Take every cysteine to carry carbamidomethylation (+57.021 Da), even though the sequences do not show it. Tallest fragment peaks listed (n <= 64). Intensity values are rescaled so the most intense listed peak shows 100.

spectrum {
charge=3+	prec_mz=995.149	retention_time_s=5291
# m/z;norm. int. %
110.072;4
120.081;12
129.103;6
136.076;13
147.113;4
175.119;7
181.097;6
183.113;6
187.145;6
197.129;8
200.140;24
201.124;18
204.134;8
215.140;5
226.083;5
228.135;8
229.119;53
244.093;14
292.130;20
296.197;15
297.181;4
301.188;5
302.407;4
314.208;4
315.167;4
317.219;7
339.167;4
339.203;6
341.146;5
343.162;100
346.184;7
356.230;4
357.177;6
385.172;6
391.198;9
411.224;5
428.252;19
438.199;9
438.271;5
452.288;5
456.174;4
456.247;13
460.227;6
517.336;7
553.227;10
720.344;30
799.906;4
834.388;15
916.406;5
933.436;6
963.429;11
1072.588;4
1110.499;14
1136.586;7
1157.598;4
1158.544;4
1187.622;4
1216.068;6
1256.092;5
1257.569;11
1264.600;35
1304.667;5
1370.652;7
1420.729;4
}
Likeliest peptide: VENLPPGADDYSLK[GG]LFFENPYNGGGR (confidence 99%)
Chemical formula: C134H195N35O43; Calculated monoisotopic mass: 2982.4148 Da; Intensity explained: 71%; Cleavages seen: 13 of 25; Precursor neutral mass: 2982.425 Da
Annotated peaks: imm(F) at 120.081; imm(Y) at 136.076; y1 at 175.119; int(NL-CO) at 200.140; a2 at 201.124; int(EN-H2O) at 226.083; int(NL) at 228.135; b2 at 229.119; int(EN) at 244.093; a3 at 315.167; int(ENL-H2O) at 339.167; int(ENP) at 341.146; b3 at 343.162; y4 at 346.184; int(LK[GG]) at 356.230; int(ENL) at 357.177; a4 at 428.252; int(PPGAD) at 438.199; int(PGADD) at 456.174; b4 at 456.247; y5 at 460.227; int(PPGADD) at 553.227; y7 at 720.344; y8 at 834.388; y9 at 963.429; y10 at 1110.499; y20-H2O++ at 1158.544; y21++ at 1216.068; y22-NH3++ at 1256.092; y11 at 1257.569; y22++ at 1264.600; y12 at 1370.652
Likely also present: ITVVGVGQVGM[Oxidation]ACAISILGK [z=2] - y1 at 147.113; y2 at 204.134; b2 at 215.140; b3 at 314.208; y3 at 317.219; y5 at 517.336; y11 at 1136.586; y14 at 1420.729

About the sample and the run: The sample is from Homo sapiens. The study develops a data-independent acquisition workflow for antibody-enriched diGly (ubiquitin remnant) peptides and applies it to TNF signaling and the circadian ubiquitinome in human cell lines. Sample conditions: strain: U2OS; material: cells; treatment: MG132 (proteasome inhibitor); dose: 10 µM; time: 4 h; medium: DMEM with 10% fetal bovine serum; extract: diGly (K-ε-GG) antibody enrichment; fraction: pool P2. The protein sample was treated with trypsin for digestion. Setup: Q Exactive, HCD.